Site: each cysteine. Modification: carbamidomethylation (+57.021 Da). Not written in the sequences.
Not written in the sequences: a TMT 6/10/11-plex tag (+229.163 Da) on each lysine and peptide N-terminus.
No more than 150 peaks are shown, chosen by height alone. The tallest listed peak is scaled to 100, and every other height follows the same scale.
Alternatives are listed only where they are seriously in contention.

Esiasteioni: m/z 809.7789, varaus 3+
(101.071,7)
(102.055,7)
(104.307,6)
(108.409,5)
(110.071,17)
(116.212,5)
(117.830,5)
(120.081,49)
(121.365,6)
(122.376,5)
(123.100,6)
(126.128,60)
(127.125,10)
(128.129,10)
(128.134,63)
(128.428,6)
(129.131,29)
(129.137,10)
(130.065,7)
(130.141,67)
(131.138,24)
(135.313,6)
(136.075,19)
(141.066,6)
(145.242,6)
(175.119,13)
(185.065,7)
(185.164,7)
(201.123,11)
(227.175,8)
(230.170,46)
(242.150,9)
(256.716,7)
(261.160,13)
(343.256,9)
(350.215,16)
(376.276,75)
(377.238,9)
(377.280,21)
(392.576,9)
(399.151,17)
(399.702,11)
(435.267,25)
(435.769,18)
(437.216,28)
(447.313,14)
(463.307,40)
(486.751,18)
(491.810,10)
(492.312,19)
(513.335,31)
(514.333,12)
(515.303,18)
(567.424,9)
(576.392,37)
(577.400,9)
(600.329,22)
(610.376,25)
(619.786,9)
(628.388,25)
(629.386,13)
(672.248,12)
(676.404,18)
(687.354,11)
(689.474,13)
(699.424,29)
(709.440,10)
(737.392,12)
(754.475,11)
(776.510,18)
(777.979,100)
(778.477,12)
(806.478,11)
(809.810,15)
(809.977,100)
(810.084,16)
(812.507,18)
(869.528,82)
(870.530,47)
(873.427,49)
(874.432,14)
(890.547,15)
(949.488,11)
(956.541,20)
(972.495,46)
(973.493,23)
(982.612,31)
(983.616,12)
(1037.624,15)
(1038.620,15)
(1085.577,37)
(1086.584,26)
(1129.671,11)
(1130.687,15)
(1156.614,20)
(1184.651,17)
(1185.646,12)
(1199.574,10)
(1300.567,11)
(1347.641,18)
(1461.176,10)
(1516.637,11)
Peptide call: NNAASEGVLASFFNSLLSK - confident, 99%
Elemental formula: C103[13C]8H177N25[15N]2O33
Monoisotopic mass: 2426.3211 Da
Precursor mass error: -2.6 ppm
Peak labels: 376.276: y1, 463.307: y2, 576.392: y3, 689.474: y4, 776.510: y5, 890.547: y6, 1037.624: y7, 600.329: b4, 873.427: b7, 972.495: b8, 1085.577: b9, 1156.614: b10, 102.055: imm(E), 120.081: imm(F), 230.170: whole tag, 126.128: tag reporter, 127.125: tag reporter, 128.129: tag reporter, 128.134: tag reporter, 129.131: tag reporter, 129.137: tag reporter, 130.141: tag reporter, 131.138: tag reporter, 377.280: y1 M+1, 577.400: y3 M+1, 874.432: b7 M+1, 973.493: b8 M+1, 1038.620: y7 M+1, 1086.584: b9 M+1

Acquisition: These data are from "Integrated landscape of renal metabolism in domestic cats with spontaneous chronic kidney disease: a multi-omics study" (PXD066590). Species of origin: Felis catus. Peptides were generated by digestion with trypsin. MS used: Orbitrap Fusion Lumos.